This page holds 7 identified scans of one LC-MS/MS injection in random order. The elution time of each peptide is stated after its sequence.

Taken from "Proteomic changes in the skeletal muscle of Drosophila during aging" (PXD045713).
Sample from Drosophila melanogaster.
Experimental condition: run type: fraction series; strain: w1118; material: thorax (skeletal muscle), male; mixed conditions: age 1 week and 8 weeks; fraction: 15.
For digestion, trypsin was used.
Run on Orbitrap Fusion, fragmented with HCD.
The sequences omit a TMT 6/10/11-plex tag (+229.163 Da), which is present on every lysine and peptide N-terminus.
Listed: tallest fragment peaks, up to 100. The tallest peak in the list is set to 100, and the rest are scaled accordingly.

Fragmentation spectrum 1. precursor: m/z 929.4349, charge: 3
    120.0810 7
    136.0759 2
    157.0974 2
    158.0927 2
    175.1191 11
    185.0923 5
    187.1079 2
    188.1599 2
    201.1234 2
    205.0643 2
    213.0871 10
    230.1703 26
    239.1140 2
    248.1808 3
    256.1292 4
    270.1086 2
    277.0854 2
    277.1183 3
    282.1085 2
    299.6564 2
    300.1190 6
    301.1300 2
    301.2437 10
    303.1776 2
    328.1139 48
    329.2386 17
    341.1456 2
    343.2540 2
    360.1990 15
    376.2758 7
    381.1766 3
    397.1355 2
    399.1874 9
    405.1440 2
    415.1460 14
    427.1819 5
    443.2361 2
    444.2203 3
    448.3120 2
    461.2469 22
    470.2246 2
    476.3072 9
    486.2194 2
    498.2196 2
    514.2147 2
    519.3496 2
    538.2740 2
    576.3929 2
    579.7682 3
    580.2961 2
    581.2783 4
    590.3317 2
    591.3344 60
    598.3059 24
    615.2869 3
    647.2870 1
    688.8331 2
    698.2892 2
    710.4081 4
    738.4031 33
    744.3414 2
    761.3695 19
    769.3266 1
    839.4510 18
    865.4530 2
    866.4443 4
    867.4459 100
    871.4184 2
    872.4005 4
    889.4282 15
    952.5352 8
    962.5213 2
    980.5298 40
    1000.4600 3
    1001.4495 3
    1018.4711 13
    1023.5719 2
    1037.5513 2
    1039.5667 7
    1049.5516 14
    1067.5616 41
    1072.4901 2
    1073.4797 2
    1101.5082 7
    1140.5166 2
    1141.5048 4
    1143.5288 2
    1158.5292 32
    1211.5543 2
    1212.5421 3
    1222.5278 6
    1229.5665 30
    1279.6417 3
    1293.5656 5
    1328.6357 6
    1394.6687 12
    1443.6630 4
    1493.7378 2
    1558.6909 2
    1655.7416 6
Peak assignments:
175.1191: y1
303.1776: y2
360.1990: y3
461.2469: y4
598.3059: y5
299.6564: y5++
761.3695: y6
889.4282: y7
1018.4711: y8
1222.5278: y10
1293.5656: y11
647.2870: y11++
329.2386: b1
476.3072: b2
591.3344: b3
738.4031: b4
867.4459: b5
980.5298: b6
1067.5616: b7
1279.6417: b9
1394.6687: b10
1493.7378: b11
158.0927: y1-NH3
443.2361: y4-H2O
444.2203: y4-NH3
580.2961: y5-H2O
581.2783: y5-NH3
744.3414: y6-NH3
871.4184: y7-H2O
872.4005: y7-NH3
1000.4600: y8-H2O
1001.4495: y8-NH3
1101.5082: y9-CH4SO
1158.5292: y10-CH4SO
1229.5665: y11-CH4SO
615.2869: y11-CH4SO++
1328.6357: y12-CH4SO
1443.6630: y13-CH4SO
1558.6909: y14-CH4SO
1655.7416: y15-CH4SO
962.5213: b6-H2O
1049.5516: b7-H2O
301.2437: a1
448.3120: a2
710.4081: a4
839.4510: a5
952.5352: a6
1039.5667: a7
157.0974: int. SP-CO
185.0923: int. SP
201.1234: int. LS
205.0643: int. GM(+15.99)
213.0871: int. PD
239.1140: int. HT
277.0854: int. M(+15.99)E
277.1183: int. FE
282.1085: int. SPD-H2O
300.1190: int. SPD
301.1300: int. YH
328.1139: int. PDD
405.1440: int. M(+15.99)EQ
415.1460: int. SPDD
427.1819: int. PDDV
498.2196: int. PDDVA
120.0810: immonium F
136.0759: immonium Y
230.1703: tag ion
Suggested sequence: VFDFELSPDDVAGM(+15.99)EQYHTGQR
Confidence: 0.99
tR = 91.7 min

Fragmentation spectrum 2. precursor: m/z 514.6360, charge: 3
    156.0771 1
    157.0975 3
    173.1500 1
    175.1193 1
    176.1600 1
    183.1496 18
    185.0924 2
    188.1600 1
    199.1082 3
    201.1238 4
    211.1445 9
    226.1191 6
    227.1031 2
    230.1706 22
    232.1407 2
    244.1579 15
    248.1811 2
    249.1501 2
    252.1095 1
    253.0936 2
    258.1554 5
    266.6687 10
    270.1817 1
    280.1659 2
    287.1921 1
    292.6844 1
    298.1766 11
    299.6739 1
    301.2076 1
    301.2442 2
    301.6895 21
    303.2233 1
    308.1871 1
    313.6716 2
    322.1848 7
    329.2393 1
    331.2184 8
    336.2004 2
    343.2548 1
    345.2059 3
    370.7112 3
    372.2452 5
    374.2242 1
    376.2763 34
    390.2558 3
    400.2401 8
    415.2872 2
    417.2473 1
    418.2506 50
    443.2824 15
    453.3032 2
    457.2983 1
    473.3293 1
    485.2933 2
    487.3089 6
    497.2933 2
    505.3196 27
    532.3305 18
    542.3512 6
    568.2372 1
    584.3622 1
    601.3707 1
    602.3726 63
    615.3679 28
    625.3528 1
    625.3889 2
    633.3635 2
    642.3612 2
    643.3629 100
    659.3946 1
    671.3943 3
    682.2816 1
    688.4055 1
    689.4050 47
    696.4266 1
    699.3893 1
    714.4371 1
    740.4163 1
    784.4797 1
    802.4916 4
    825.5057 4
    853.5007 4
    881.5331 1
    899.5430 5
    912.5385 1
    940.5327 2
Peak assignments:
376.2763: y1
505.3196: y2
602.3726: y3
301.6895: y3++
689.4050: y4
345.2059: y4++
802.4916: y5
899.5430: y6
331.2184: b1
418.2506: b2
643.3629: b4
740.4163: b5
853.5007: b6
940.5327: b7
244.1579: y2-H2O++
584.3622: y3-H2O
292.6844: y3-H2O++
671.3943: y4-H2O
336.2004: y4-H2O++
784.4797: y5-H2O
881.5331: y6-H2O
400.2401: b2-H2O
497.2933: b3-H2O
625.3528: b4-H2O
303.2233: a1
390.2558: a2
487.3089: a3
615.3679: a4
825.5057: a6
912.5385: a7
157.0975: int. SP-CO
183.1496: int. PL-CO
185.0924: int. SP
199.1082: int. PE-CO
201.1238: int. LS
211.1445: int. PL
226.1191: int. PQ
227.1031: int. PE
280.1659: int. PLS-H2O
298.1766: int. PLS
230.1706: tag ion
Suggested sequence: TSPQPLSPEK
Confidence: 0.99
tR = 39.7 min

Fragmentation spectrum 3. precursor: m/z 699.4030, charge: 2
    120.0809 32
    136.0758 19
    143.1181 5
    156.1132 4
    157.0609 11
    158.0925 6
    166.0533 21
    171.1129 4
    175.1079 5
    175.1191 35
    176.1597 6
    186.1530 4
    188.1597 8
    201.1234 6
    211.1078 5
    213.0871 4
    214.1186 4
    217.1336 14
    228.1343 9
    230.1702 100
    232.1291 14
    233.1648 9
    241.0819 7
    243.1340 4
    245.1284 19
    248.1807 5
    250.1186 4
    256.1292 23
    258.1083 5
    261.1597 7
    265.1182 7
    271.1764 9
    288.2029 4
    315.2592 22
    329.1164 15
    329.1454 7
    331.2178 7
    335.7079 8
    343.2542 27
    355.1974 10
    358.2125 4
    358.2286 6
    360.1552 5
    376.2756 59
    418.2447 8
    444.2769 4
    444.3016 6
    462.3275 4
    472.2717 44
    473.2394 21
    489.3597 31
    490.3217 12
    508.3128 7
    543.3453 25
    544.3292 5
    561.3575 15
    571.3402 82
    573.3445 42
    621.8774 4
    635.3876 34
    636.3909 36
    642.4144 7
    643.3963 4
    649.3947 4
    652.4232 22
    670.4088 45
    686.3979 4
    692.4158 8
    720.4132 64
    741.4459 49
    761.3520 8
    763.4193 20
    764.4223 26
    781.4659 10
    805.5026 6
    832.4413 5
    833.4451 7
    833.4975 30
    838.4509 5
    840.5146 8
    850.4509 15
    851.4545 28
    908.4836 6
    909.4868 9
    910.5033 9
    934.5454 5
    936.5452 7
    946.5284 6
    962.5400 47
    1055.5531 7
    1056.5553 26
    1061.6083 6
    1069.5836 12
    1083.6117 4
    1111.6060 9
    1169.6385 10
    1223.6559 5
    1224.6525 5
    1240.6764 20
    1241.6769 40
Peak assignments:
175.1191: y1
288.2029: y2
635.3876: y5
908.4836: y8
1055.5531: y9
343.2542: b1
490.3217: b2
561.3575: b3
763.4193: b5
850.4509: b6
158.0925: y1-NH3
271.1764: y2-NH3
418.2447: y3-NH3
543.3453: b3-H2O
832.4413: b6-H2O
315.2592: a1
462.3275: a2
120.0809: immonium F
230.1702: tag ion
Suggested sequence: LFASDSLFLR
Confidence: 0.99
Likely interfering peptide: TLEFIEVQEEYIK, charge 3, m/z 700.40; its peaks: y1 376.2756, b2 444.3016, y2 489.3597, b3 573.3445, y3 652.4232, b4 720.4132, y4 781.4659, b5 833.4975, y5 910.5033, b6 962.5400, b7 1061.6083
tR = 108.4 min

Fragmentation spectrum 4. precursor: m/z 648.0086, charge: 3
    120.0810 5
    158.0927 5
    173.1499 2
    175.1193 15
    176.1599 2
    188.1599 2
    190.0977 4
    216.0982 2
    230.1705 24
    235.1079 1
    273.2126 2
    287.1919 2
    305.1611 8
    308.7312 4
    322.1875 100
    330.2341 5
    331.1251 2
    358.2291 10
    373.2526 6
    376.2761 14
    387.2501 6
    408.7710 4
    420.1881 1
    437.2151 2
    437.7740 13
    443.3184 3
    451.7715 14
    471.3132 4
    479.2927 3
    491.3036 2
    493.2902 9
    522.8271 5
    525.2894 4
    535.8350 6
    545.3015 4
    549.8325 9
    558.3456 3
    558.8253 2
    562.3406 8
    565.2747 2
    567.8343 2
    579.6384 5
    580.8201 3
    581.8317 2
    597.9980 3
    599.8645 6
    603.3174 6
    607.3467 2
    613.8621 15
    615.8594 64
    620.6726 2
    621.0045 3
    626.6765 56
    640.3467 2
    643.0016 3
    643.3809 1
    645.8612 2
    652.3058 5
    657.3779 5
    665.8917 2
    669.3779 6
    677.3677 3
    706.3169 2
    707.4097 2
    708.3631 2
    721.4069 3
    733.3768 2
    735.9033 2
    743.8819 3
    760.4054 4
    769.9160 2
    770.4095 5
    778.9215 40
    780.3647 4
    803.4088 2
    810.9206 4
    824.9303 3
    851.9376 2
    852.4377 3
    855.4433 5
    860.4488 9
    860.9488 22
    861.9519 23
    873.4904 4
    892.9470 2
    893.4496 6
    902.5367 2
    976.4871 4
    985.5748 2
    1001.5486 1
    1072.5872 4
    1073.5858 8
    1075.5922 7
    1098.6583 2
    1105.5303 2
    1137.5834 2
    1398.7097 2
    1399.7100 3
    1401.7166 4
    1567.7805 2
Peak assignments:
175.1193: y1
322.1875: y2
437.2151: y3
565.2747: y4
652.3058: y5
780.3647: y6
893.4496: y7
287.1919: b1
387.2501: b3++
902.5367: b4
451.7715: b4++
525.2894: b5++
581.8317: b6++
645.8612: b7++
810.9206: b10++
158.0927: y1-NH3
305.1611: y2-NH3
420.1881: y3-NH3
976.4871: y8-CH4SO
1105.5303: y9-CH4SO
985.5748: b5-CH4SO
1098.6583: b6-CH4SO
626.6765: precursor-CH4SO+++
331.1251: int. SQD
120.0810: immonium F
230.1705: tag ion
Suggested sequence: GKEEM(+15.99)LQSQDFR
Confidence: 0.99
tR = 36.0 min

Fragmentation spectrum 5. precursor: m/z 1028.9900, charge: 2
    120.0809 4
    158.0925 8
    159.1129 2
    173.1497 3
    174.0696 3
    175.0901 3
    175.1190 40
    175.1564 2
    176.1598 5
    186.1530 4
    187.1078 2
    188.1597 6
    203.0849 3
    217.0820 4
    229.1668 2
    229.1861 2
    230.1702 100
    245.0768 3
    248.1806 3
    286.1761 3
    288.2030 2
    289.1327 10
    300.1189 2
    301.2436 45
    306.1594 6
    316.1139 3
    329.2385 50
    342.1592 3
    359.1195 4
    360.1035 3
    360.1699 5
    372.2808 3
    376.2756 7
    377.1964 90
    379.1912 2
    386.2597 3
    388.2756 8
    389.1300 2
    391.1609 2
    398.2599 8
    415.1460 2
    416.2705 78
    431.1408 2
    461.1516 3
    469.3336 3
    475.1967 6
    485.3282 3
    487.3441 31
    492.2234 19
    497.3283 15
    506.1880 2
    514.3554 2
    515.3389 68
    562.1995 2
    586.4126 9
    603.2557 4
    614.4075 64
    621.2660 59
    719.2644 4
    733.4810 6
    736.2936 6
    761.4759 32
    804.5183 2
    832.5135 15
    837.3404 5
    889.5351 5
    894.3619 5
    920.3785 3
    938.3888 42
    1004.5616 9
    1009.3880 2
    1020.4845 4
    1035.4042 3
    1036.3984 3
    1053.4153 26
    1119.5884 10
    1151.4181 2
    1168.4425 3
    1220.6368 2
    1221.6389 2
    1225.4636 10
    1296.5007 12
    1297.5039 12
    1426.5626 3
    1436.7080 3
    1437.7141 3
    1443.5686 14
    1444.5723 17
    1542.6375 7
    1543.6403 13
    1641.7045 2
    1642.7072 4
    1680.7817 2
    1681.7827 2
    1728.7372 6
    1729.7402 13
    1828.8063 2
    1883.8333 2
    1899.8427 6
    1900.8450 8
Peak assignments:
175.1190: y1
306.1594: y2
377.1964: y3
492.2234: y4
621.2660: y5
736.2936: y6
837.3404: y7
938.3888: y8
1053.4153: y9
1168.4425: y10
1225.4636: y11
1296.5007: y12
1443.5686: y13
1542.6375: y14
1641.7045: y15
1728.7372: y16
329.2385: b1
416.2705: b2
515.3389: b3
614.4075: b4
761.4759: b5
832.5135: b6
889.5351: b7
1004.5616: b8
1119.5884: b9
1220.6368: b10
1436.7080: b12
1680.7817: b14
158.0925: y1-NH3
289.1327: y2-NH3
360.1699: y3-NH3
475.1967: y4-NH3
603.2557: y5-H2O
719.2644: y6-NH3
920.3785: y8-H2O
1035.4042: y9-H2O
1036.3984: y9-NH3
1151.4181: y10-NH3
398.2599: b2-H2O
497.3283: b3-H2O
301.2436: a1
388.2756: a2
487.3441: a3
586.4126: a4
733.4810: a5
804.5183: a6
1020.4845: precursor-NH3++
159.1129: int. SV-CO
175.0901: int. AM-CO
187.1078: int. SV
203.0849: int. AM
217.0820: int. DT
245.0768: int. DE
286.1761: int. SVV
316.1139: int. EDA
359.1195: int. AGDD
360.1035: int. DED
389.1300: int. GDDT
391.1609: int. FAGD
431.1408: int. DEDA
461.1516: int. TDED
120.0809: immonium F
230.1702: tag ion
1221.6389: b10 isotope
1297.5039: y12 isotope
1437.7141: b12 isotope
1444.5723: y13 isotope
1543.6403: y14 isotope
1642.7072: y15 isotope
1681.7827: b14 isotope
Suggested sequence: VSVVFAGDDTTDEDAMR
Confidence: 0.99
tR = 69.0 min

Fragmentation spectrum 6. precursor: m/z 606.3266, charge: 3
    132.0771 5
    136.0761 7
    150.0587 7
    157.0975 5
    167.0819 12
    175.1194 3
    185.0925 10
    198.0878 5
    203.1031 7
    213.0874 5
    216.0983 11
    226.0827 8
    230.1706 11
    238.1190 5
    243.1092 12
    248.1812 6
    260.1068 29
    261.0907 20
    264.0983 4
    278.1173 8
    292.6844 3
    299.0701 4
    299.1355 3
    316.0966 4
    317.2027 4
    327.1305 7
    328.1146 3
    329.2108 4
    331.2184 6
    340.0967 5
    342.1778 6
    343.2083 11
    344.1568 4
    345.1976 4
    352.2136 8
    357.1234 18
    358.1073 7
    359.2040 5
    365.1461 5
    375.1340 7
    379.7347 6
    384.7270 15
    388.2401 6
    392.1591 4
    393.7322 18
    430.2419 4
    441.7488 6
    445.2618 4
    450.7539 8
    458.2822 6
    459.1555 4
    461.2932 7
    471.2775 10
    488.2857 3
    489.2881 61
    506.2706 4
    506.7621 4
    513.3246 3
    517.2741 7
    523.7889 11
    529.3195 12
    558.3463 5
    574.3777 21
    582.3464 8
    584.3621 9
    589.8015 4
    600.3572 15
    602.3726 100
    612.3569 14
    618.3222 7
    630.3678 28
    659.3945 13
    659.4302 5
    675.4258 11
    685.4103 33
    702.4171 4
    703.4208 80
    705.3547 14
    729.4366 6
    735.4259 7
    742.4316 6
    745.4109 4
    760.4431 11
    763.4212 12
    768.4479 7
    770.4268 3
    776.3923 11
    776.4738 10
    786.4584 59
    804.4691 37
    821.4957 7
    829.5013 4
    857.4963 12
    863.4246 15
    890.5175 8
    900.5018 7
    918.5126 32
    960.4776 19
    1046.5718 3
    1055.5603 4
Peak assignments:
175.1194: y1
359.2040: y3
430.2419: y4
517.2741: y5
618.3222: y6
705.3547: y7
776.3923: y8
863.4246: y9
960.4776: y10
345.1976: b1
458.2822: b2
529.3195: b3
630.3678: b4
729.4366: b5
786.4584: b6
857.4963: b7
342.1778: y3-NH3
612.3569: b4-H2O
768.4479: b6-H2O
317.2027: a1
602.3726: a4
829.5013: a7
230.1706: tag ion
Suggested sequence: DLATVGAPSASTSAPSR
Confidence: 0.99
tR = 41.2 min

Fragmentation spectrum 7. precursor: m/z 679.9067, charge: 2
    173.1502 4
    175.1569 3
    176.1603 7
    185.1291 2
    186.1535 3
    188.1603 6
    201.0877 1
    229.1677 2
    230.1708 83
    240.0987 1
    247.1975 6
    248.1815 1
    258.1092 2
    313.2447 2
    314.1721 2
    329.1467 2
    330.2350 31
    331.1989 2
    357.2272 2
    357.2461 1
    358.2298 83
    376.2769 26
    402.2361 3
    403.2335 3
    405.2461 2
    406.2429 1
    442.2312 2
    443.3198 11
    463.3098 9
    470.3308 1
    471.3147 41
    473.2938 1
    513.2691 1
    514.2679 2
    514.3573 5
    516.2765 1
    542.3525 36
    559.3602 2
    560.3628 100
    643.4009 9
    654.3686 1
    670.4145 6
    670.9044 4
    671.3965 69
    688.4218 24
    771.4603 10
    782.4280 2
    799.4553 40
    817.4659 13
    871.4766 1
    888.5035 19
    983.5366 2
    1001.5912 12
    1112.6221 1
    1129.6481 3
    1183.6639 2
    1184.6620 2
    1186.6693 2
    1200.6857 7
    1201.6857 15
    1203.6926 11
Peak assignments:
376.2769: y1
463.3098: y2
560.3628: y3
688.4218: y4
817.4659: y5
888.5035: y6
1001.5912: y7
358.2298: b1
471.3147: b2
542.3525: b3
671.3965: b4
799.4553: b5
983.5366: b7
670.4145: y4-H2O
871.4766: y6-NH3
654.3686: b4-NH3
782.4280: b5-NH3
330.2350: a1
443.3198: a2
514.3573: a3
643.4009: a4
771.4603: a5
670.9044: precursor-H2O++
185.1291: int. LA
201.0877: int. AE
240.0987: int. EQ-H2O
258.1092: int. EQ
314.1721: int. LAE
329.1467: int. AEQ
442.2312: int. LAEQ
230.1708: tag ion
Suggested sequence: QLAEQPSK
Confidence: 0.99
tR = 32.8 min